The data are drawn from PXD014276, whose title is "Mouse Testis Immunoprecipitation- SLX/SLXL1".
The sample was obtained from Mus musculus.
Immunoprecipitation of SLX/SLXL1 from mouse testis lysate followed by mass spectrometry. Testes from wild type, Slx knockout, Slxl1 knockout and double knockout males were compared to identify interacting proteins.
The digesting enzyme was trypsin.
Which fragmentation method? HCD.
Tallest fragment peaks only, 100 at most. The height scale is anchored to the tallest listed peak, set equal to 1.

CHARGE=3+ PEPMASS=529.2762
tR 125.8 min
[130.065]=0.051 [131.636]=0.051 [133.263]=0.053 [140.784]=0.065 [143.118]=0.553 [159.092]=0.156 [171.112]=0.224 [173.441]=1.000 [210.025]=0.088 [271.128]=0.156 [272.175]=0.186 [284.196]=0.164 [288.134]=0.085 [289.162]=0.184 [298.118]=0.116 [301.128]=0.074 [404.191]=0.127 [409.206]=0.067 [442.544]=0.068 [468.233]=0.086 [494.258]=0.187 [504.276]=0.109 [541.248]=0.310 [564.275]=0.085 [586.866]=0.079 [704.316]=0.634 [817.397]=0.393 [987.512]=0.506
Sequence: DLADIAAFFRSGFR
Certainty: toss-up, 60%
Neutral mass: 1584.807 Da
Assignments:
y8^2+ 494.258
b8 817.397
y8 987.512